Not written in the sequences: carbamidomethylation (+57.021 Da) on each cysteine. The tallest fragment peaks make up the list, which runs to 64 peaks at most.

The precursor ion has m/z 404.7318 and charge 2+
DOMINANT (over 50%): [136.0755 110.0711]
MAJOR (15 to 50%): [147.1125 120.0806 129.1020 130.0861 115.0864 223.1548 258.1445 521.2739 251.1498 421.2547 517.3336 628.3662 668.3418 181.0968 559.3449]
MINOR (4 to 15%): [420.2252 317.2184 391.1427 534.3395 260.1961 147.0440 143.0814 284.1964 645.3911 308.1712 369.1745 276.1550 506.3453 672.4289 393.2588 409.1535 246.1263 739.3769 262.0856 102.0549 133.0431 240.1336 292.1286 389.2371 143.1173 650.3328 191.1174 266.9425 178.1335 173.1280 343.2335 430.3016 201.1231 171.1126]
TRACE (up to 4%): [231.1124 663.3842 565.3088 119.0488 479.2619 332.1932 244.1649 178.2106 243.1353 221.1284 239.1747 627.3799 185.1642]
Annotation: y1 +K = 147.11, y2 +I = 260.20, y3 +G = 317.22, y4 +L = 430.30, y5 +S = 517.33, y6 +Q = 645.39, b2 +YQ = 292.13, y1-H2O = 129.10, y1-NH3 = 130.09, y6-H2O = 627.38, y6-NH3 = 628.37, int SLG-H2O = 240.13, int SLG = 258.14, int LGI = 284.20, imm. Y = 136.08
Possible sequences:
  YQSLGIK, near certain, 99%
Mods: none | Formula: C37H61N9O11 | Calculated mass: 807.4491 Da | Precursor mass error: -0.0 ppm | Intensity explained: 40% | Backbone bonds with an ion: 6 of 6 | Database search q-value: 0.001 | Order not fixed by the main ion series: none

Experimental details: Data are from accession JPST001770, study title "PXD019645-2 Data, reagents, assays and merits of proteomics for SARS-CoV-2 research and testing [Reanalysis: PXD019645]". Protease for the digest: trypsin. The instrument in this experiment was Orbitrap Fusion Lumos.